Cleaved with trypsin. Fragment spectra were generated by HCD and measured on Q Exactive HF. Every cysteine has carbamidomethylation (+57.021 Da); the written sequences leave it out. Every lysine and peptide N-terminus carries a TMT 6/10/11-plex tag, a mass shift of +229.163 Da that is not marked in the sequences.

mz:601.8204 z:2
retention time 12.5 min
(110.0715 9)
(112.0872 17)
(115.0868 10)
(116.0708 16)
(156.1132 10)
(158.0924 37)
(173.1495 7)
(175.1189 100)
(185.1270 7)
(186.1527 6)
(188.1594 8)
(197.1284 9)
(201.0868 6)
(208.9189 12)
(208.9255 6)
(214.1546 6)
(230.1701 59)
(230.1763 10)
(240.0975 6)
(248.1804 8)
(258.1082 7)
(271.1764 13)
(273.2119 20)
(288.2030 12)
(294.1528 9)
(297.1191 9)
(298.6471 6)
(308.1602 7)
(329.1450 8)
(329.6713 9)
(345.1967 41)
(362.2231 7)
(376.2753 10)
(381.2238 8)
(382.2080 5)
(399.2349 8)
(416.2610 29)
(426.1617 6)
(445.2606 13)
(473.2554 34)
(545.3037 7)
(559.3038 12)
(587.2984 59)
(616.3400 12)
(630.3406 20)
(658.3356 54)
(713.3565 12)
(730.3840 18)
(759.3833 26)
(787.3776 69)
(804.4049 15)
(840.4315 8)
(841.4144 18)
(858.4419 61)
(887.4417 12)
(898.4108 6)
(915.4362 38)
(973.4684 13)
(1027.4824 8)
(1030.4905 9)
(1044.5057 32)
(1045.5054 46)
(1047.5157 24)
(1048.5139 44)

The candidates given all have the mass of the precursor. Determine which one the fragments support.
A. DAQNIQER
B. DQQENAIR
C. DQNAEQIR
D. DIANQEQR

C, DQNAEQIR. Matched b and y ions: 5 for A, 7 for B, 13 for C and 3 for D.

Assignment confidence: 99%
Fragment matches:
- 175.1189: y_1
- 288.2030: y_2
- 416.2610: y_3
- 545.3037: y_4
- 616.3400: y_5
- 730.3840: y_6
- 858.4419: y_7
- 345.1967: b_1
- 473.2554: b_2
- 587.2984: b_3
- 658.3356: b_4
- 787.3776: b_5
- 915.4362: b_6
- 158.0924: y_1-NH3
- 271.1764: y_2-NH3
- 399.2349: y_3-NH3
- 713.3565: y_6-NH3
- 840.4315: y_7-H2O
- 841.4144: y_7-NH3
- 898.4108: b_6-NH3
- 445.2606: a_2
- 559.3038: a_3
- 630.3406: a_4
- 759.3833: a_5
- 887.4417: a_6
- 201.0868: internal AE
- 240.0975: internal EQ-H2O
- 258.1082: internal EQ
- 329.1450: internal AEQ
- 112.0872: Imm-R-NH3
- 230.1701: cleaved tag